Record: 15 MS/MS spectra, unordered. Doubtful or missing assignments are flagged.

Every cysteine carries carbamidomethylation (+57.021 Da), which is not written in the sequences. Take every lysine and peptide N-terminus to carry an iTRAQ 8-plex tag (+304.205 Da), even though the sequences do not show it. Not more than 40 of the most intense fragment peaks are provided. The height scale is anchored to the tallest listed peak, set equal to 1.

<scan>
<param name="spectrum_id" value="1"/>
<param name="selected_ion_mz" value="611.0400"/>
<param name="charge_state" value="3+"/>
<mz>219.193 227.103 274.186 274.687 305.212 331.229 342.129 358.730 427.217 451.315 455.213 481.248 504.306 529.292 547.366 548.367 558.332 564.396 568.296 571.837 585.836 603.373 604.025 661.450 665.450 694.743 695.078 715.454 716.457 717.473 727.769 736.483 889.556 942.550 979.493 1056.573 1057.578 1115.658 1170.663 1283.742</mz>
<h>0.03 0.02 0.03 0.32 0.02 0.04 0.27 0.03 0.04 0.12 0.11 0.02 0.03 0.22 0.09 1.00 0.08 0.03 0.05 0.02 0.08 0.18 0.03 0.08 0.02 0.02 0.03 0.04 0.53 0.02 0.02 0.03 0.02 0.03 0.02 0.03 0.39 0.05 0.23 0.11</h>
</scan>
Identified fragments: 451.315 y1, 548.367 y2, 274.687 y2 2+, 661.450 y3, 331.229 y3 2+, 889.556 y5, 1115.658 y7, 558.332 y7 2+, 504.306 b3, 603.373 b4, 716.457 b5, 942.550 b7, 1057.578 b8, 1170.663 b9, 1283.742 b10, 227.103 internal-PE, 342.129 internal-PED, 455.213 internal-LPED, 568.296 internal-PEDII, 305.212 cleaved tag
Suggested sequence: GAAVLPEDIIPK, probability 99%
Protein match: Carrier domain-containing protein (PTTT1_LOCUS24801, A0A8J9S718); Order taken from the database: G1-A3, P6-E7

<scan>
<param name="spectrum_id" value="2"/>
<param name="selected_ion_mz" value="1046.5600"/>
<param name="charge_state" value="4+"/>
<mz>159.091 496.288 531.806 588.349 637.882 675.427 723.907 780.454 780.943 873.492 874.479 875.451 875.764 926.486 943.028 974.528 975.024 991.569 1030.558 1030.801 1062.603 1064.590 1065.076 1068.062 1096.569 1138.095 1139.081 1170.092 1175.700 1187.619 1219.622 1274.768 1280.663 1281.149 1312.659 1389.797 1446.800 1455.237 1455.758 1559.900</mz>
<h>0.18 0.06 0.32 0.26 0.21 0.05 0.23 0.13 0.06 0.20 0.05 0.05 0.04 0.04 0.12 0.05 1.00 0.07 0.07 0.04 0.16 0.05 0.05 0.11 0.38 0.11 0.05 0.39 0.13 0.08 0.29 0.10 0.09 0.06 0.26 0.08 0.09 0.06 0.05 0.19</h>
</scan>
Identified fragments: 926.486 y15 2+, 975.024 y16 2+, 1068.062 y17 2+, 1096.569 y18 2+, 1170.092 y19 2+, 1219.622 y20 2+, 1312.659 y21 2+, 875.451 y21 3+, 1455.237 y24 2+, 675.427 b4, 991.569 b7, 1062.603 b8, 1175.700 b9, 1274.768 b10, 1389.797 b11, 1446.800 b12, 1559.900 b13, 874.479 y14-NH3 2+, 943.028 y16-CH4SO 2+, 1138.095 y19-CH4SO 2+, 1187.619 y20-CH4SO 2+, 1280.663 y21-CH4SO 2+, 974.528 b7-NH3, 1030.558 precursor-CH4SO 4+, 159.091 imm. W, 1030.801 precursor-CH4SO 4+ isotope
Suggested sequence: LGSLSTQALVDGLWVM[Oxidation]GWPSAQIDGARPLSASM[Oxidation]K, probability 90%
Protein match: Demethylmenaquinone methyltransferase (PTTT1_LOCUS46377, A0A8J9T519); Order taken from the database: L1-L4, S5-Q7, S20-K34

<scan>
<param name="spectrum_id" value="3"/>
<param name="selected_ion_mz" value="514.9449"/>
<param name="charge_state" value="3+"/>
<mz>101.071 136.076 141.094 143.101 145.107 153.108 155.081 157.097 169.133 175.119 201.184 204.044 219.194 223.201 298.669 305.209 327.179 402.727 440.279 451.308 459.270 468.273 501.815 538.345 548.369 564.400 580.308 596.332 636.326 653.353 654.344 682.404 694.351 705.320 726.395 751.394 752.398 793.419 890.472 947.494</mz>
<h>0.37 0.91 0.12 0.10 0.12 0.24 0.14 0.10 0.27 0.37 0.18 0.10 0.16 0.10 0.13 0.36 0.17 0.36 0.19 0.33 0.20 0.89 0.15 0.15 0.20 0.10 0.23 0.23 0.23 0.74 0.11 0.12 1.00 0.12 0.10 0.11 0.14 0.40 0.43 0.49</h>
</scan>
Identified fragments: 175.119 y1, 580.308 y4, 694.351 y5, 793.419 y6, 890.472 y7, 947.494 y8, 468.273 b1, 596.332 b2, 653.353 b3, 636.326 b3-NH3, 440.279 a1, 155.081 internal-GP, 101.071 imm. Q, 136.076 imm. Y
Suggested sequence: YQGPVNEYIR, probability 99%
Protein match: Uncharacterized protein (PHATRDRAFT_48198, B7G6B4); Order taken from the database: E7-I9

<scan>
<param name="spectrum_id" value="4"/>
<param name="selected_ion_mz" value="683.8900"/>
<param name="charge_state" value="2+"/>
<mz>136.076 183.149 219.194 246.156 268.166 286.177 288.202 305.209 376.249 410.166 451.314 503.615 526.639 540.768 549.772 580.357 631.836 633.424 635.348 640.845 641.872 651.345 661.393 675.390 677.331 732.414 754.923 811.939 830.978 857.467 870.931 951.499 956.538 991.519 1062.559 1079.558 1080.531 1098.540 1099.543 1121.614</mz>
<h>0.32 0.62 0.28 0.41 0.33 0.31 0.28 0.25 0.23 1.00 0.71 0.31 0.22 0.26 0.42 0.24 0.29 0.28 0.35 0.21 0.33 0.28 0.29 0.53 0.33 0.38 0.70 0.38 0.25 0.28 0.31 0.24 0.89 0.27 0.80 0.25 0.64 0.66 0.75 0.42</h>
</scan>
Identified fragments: 246.156 y2, 635.348 y5, 991.519 y8, 376.249 b1, 732.414 b4, 1121.614 b7
Suggested sequence: AQIDLFEAR, probability 90%
Protein match: Uncharacterized protein (PTTT1_LOCUS19790, A0A8J9SUT4); Order taken from the database: Q2-D4, L5-E7, A8-R9

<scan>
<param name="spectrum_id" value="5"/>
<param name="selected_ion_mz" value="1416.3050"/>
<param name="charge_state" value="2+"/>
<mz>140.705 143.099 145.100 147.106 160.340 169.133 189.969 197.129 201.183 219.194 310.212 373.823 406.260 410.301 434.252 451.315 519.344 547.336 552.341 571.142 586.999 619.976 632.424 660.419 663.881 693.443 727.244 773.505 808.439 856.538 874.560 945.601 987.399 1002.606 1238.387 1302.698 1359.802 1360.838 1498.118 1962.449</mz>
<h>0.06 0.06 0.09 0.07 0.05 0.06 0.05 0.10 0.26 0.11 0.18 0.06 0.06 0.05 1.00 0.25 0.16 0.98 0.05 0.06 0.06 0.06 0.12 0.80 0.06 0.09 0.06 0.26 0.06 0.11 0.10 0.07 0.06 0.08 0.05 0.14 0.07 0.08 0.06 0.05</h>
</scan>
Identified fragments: 451.315 y1, 693.443 y3, 1359.802 y9, 434.252 b1, 547.336 b2, 660.419 b3, 773.505 b4, 874.560 b5, 945.601 b6, 1002.606 b7, 1302.698 b10, 856.538 b5-H2O, 406.260 a1, 519.344 a2, 632.424 a3, 169.133 internal-PV-CO, 197.129 internal-PV, 310.212 internal-PVL
Suggested sequence: ELIITAGGENVAPVLIEDELK, probability 99%
Protein match: Long-chain acyl-CoA synthetase 4 (U5TS58); Order taken from the database: G8-N10, V11-A12, P13-D18, E19-L20

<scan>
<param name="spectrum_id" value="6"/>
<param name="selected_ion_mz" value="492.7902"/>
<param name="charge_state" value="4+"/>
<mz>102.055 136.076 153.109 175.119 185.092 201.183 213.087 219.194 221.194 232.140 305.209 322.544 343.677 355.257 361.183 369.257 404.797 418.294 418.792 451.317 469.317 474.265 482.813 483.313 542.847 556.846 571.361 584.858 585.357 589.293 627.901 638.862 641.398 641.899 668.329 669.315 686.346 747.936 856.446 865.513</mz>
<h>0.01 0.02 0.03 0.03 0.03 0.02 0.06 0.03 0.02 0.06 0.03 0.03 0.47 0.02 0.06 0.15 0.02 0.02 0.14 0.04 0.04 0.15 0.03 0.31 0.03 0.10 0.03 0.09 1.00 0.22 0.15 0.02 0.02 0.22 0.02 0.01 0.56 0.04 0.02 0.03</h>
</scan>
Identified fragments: 175.119 y1, 232.140 y2, 361.183 y3, 474.265 y4, 589.293 y5, 686.346 y6, 343.677 y6 2+, 856.446 y8, 369.257 b1 2+, 418.792 b2 2+, 483.313 b3 2+, 556.846 b4 2+, 585.357 b5 2+, 641.899 b6 2+, 747.936 b8 2+, 668.329 y6-H2O, 669.315 y6-NH3, 185.092 internal-PD-CO, 213.087 internal-PD, 102.055 imm. E, 305.209 cleaved tag
Suggested sequence: KVEFGLPDLEGR, probability 99%
Protein match: AAA+ ATPase domain-containing protein (PHATR_28219, B5Y3S3); Order taken from the database: none

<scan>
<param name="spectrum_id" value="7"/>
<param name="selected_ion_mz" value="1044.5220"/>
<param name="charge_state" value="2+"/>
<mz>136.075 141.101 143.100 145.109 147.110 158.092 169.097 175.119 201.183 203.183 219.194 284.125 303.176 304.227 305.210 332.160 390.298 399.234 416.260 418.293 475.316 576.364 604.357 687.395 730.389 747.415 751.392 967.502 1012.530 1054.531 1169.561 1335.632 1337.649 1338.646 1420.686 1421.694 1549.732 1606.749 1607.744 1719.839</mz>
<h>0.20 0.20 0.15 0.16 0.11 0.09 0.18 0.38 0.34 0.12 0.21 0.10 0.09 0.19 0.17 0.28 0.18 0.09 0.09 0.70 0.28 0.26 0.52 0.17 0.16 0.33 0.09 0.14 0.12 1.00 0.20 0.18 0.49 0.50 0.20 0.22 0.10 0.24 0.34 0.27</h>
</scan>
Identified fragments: 175.119 y1, 303.176 y3, 416.260 y4, 747.415 y7, 967.502 y9, 1054.531 y10, 1169.561 y11, 1337.649 y13, 418.293 b1, 475.316 b2, 604.357 b3, 751.392 b4, 158.092 y1-NH3, 399.234 y4-NH3, 730.389 y7-NH3, 1549.732 y15-CH4SO, 1606.749 y16-CH4SO, 687.395 b4-CH4SO, 1420.686 b11-H2O, 390.298 a1, 576.364 a3, 141.101 internal-PA-CO, 169.097 internal-PA, 284.125 internal-PAD, 332.160 internal-YPA, 136.075 imm. Y, 305.210 cleaved tag, 1338.646 y13 isotope, 1421.694 b11-H2O isotope, 1607.744 y16-CH4SO isotope
Suggested sequence: LGEM[Oxidation]PADSGYPAYLGAR, probability 99%
Protein match: H(+)-transporting two-sector ATPase (PTTT1_LOCUS9686, A0A8J9X105); Order taken from the database: P5-A6, G9-Y10, P11-Y13, G15-A16

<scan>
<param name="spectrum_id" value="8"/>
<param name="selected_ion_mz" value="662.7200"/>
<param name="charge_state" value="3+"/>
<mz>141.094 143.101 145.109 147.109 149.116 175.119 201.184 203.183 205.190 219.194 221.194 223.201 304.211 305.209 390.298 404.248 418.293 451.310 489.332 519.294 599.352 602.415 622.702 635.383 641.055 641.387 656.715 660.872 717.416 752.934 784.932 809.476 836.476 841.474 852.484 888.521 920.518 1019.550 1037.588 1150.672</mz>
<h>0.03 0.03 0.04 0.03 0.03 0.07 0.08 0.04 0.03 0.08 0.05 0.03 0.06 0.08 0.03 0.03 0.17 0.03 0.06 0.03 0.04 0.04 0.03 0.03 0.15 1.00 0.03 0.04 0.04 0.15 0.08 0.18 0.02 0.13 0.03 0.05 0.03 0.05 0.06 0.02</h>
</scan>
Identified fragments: 175.119 y1, 304.211 y2 2+, 404.248 y4 2+, 1037.588 y6, 519.294 y6 2+, 1150.672 y7, 784.932 y11 2+, 418.293 b1, 489.332 b2, 602.415 b3, 836.476 b5, 752.934 y11-CH4SO 2+, 390.298 a1, 641.387 precursor-CH4SO 3+, 656.715 precursor-H2O 3+, 305.209 cleaved tag
Suggested sequence: IALSM[Oxidation]ITEAEKR, probability 99%
Protein match: Tryptophan synthase beta chain-like PALP domain-containing protein (PTTT1_LOCUS30265, A0A8J9T8I4); Order taken from the database: S4-M5, T7-E8, A9-E10

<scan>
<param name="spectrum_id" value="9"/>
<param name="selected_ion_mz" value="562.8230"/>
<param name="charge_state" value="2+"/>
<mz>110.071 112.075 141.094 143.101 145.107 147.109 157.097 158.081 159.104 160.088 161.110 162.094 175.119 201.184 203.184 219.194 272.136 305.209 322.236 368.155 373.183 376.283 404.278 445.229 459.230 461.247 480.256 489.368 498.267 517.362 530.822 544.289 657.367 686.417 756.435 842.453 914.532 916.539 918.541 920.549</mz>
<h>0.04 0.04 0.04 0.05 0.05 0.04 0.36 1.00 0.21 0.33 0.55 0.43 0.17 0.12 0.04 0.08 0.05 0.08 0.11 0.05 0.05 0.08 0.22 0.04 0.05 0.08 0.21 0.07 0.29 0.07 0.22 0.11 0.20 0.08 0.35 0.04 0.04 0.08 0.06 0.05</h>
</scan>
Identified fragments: 175.119 y1, 461.247 y4, 404.278 b1, 517.362 b2, 272.136 y2-NH3, 373.183 y3-NH3, 657.367 y6-CH4SO, 376.283 a1, 489.368 a2, 530.822 precursor-CH4SO 2+
Suggested sequence: VIM[Oxidation]ATNR, probability 45% / VLM[Oxidation]ATNR, probability 45%

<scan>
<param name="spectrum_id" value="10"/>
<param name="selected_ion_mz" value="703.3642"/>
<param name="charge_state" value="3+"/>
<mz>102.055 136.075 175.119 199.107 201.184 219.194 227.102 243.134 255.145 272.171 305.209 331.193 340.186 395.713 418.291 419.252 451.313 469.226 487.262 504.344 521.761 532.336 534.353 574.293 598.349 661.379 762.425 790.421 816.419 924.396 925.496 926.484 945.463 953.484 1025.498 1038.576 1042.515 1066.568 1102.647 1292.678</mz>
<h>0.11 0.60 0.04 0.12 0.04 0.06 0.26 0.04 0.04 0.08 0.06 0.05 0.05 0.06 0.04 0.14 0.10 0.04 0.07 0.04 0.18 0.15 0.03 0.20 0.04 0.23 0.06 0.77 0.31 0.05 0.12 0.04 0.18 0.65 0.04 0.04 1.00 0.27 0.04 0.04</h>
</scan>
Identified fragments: 175.119 y1, 272.171 y2, 487.262 y4, 574.293 y5, 816.419 y7, 945.463 y8, 1042.515 y9, 521.761 y9 2+, 419.252 b1, 532.336 b2, 661.379 b3, 790.421 b4, 953.484 b5, 1066.568 b6, 1292.678 b8, 255.145 y2-NH3, 1025.498 y9-NH3, 504.344 a2, 762.425 a4, 925.496 a5, 1038.576 a6, 199.107 internal-PE-CO, 227.102 internal-PE, 243.134 internal-LE, 340.186 internal-LPE, 469.226 internal-PELE, 102.055 imm. E, 136.075 imm. Y
Suggested sequence: NLEEYLPELESSQPR, probability 99%
Protein match: Uncharacterized protein (PHATRDRAFT_38299, B7G5H8); Order taken from the database: L9-E10, S12-Q13

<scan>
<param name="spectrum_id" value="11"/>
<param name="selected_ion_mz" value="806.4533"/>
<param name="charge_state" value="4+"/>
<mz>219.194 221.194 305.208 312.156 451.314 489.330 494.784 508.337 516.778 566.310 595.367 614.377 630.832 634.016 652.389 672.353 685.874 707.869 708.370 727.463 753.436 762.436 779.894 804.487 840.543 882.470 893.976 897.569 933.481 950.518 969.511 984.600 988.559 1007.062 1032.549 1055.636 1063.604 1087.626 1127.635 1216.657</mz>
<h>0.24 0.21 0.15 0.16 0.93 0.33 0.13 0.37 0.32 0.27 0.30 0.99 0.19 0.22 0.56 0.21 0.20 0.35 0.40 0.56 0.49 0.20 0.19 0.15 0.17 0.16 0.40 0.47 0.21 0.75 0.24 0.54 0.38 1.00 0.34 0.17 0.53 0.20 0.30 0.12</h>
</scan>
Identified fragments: 451.314 y1, 508.337 y2, 595.367 y3, 652.389 y4, 753.436 y5, 882.470 y6, 969.511 y7, 489.330 b2, 804.487 b5, 893.976 b13 2+, 950.518 b14 2+, 1007.062 b15 2+, 1063.604 b16 2+, 1127.635 b17 2+
Suggested sequence: AIPAFFTNQQLHNILLQSETGSGK, probability 99%
Protein match: ATP-dependent RNA helicase (PTTT1_LOCUS17706, A0A8J9X2L5); Order taken from the database: A1-I2, P3-F5, F6-N13

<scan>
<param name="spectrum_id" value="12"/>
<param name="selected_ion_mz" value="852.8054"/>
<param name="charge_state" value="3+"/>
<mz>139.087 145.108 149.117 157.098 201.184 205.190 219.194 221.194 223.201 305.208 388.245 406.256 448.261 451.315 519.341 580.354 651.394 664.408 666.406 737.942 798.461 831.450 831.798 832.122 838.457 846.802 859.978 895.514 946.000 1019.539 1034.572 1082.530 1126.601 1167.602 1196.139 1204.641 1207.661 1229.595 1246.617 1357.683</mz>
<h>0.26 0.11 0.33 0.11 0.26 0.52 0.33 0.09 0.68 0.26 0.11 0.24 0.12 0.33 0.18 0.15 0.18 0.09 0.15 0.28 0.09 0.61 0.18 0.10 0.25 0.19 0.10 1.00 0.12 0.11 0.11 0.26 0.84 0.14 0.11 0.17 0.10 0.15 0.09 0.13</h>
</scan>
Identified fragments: 451.315 y1, 580.354 y2, 651.394 y3, 798.461 y4, 895.514 y5, 448.261 y5 2+, 664.408 y6 2+, 737.942 y7 2+, 859.978 y9 2+, 946.000 y11 2+, 1019.539 y12 2+, 406.256 b1, 519.341 b2, 666.406 b3, 838.457 b5, 1082.530 b7, 1229.595 b8, 831.450 b9 2+, 846.802 precursor-H2O 3+, 305.208 cleaved tag
Suggested sequence: TLFGDEDFKPFAEK, probability 99%
Protein match: Plant heme peroxidase family profile domain-containing protein (PHATRDRAFT_47395, B7G386); Order taken from the database: G4-D5, E6-D7

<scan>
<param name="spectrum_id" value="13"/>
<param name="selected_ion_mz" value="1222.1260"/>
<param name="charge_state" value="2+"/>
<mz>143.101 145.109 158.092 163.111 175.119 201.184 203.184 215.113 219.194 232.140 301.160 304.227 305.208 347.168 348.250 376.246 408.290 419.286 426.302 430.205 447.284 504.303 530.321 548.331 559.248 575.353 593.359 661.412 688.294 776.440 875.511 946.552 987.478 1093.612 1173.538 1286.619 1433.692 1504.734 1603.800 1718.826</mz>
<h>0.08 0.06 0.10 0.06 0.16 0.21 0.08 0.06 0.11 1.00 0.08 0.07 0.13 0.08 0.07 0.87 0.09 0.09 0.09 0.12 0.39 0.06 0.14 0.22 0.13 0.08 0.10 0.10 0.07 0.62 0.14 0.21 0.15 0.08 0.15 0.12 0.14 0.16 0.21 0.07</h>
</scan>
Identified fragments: 175.119 y1, 232.140 y2, 347.168 y3, 376.246 b1, 447.284 b2, 548.331 b3, 661.412 b4, 776.440 b5, 875.511 b6, 946.552 b7, 1093.612 b8, 158.092 y1-NH3, 215.113 y2-NH3, 430.205 y4-CH4SO, 1173.538 y11-CH4SO, 1286.619 y12-CH4SO, 530.321 b3-H2O, 348.250 a1, 419.286 a2, 305.208 cleaved tag
Suggested sequence: AATLDVAFLGESVIEEM[Oxidation]DGR, probability 99%
Protein match: SGNH hydrolase-type esterase domain-containing protein (PHATRDRAFT_bd1252, B7S3S6); Order taken from the database: L9-M17

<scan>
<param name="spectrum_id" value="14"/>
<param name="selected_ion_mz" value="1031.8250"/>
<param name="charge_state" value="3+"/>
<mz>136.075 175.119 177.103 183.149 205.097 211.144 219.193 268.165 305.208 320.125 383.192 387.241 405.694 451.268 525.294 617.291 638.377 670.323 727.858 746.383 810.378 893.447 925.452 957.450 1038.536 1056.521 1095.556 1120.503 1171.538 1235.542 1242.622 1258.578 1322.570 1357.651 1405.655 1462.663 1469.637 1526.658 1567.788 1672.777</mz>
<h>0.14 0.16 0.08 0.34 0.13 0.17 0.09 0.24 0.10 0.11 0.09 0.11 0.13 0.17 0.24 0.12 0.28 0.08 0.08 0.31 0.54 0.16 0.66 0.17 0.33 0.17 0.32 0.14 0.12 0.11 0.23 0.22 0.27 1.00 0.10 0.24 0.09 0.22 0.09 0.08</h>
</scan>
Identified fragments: 175.119 y1, 451.268 y3, 810.378 y6, 405.694 y6 2+, 957.450 y7, 1120.503 y8, 1235.542 y9, 1322.570 y10, 1469.637 y11, 1526.658 y12, 525.294 b2, 638.377 b3, 925.452 b6, 1038.536 b7, 1095.556 b8, 1242.622 b9, 1357.651 b10, 1567.788 b12, 746.383 y6-CH4SO, 893.447 y7-CH4SO, 1171.538 y9-CH4SO, 1462.663 y12-CH4SO, 177.103 internal-GF-CO, 183.149 internal-PL-CO, 205.097 internal-GF, 211.144 internal-PL, 268.165 internal-PLG, 320.125 internal-GFD, 383.192 internal-DPLG, 617.291 internal-PLGFSD, 136.075 imm. Y
Suggested sequence: GYIGDDIGFDPLGFSDYFPM[Oxidation]DYLR, probability 99%
Protein match: Protein fucoxanthin chlorophyll a/c protein (Lhcr12, B7FQE0); Order taken from the database: G1-Y2, G4-D6, P11-L12, P19-D21, Y22-L23

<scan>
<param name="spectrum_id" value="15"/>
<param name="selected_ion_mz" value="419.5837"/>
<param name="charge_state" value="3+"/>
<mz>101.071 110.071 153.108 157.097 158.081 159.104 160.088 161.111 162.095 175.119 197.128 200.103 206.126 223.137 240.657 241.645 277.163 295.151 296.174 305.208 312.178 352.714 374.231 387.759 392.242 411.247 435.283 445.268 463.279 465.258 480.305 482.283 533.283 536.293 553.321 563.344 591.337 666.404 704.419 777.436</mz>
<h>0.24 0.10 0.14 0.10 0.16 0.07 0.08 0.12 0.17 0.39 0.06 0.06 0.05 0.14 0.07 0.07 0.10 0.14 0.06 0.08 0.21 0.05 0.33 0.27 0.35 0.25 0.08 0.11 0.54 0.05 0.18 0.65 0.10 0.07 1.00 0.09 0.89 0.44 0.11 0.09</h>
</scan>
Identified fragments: 175.119 y1, 312.178 y2, 411.247 y3, 206.126 y3 2+, 482.283 y4, 241.645 y4 2+, 553.321 y5, 277.163 y5 2+, 666.404 y6, 392.242 b1, 463.279 b2, 591.337 b3, 704.419 b4, 295.151 y2-NH3, 465.258 y4-NH3, 536.293 y5-NH3, 777.436 y7-NH3, 445.268 b2-H2O, 435.283 a2, 563.344 a3, 200.103 internal-AQ, 101.071 imm. Q, 110.071 imm. H
Suggested sequence: SAQLAAVHR, probability 99%
Protein match: Uncharacterized protein (PTTT1_LOCUS5414, A0A8J9X0T9); Order taken from the database: none

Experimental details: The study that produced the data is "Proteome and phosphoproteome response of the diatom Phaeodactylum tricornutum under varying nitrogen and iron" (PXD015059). The sample material stems from Phaeodactylum tricornutum. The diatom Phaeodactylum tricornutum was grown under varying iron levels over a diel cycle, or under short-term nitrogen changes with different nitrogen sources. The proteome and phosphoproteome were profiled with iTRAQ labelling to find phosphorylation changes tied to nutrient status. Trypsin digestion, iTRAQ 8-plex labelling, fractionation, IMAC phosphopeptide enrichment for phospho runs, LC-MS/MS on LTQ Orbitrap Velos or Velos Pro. The proteins underwent trypsin digestion. Acquisition was done on LTQ Orbitrap Velos.